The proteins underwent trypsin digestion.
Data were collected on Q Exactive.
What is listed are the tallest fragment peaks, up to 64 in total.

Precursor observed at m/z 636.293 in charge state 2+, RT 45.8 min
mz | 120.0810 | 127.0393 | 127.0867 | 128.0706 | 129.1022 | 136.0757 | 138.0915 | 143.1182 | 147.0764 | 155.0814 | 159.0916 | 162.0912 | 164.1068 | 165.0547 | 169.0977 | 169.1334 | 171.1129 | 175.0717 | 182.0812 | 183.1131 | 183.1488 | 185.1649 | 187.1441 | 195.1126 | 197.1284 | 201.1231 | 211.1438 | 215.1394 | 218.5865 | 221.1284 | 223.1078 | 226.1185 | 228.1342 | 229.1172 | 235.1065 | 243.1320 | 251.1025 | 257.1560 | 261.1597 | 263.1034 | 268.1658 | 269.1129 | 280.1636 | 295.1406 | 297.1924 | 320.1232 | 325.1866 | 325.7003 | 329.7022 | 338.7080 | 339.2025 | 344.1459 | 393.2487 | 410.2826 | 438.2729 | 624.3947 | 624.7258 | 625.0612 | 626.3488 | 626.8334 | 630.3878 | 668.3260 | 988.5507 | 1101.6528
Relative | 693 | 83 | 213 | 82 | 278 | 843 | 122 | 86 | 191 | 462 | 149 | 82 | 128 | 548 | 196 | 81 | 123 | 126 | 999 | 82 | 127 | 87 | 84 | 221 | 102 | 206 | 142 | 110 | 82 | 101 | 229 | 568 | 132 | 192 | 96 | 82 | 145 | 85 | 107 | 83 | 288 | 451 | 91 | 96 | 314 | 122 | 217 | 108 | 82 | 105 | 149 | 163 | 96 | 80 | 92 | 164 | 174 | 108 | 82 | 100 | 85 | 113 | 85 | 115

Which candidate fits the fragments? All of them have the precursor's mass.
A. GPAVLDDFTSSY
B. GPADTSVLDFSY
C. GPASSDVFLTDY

A, GPAVLDDFTSSY.

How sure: firm, 99%
Annotated peaks: y1+ (182.0812), y2+ (269.1129), b2+ (155.0814), b3+ (226.1185), b4+ (325.1866), b5+ (438.2729), b7+ (668.3260), y2-H2O+ (251.1025), a2+ (127.0867), a4+ (297.1924), internal PAV (268.1658), internal LDD (344.1459), immonium F (120.0810), immonium Y (136.0757)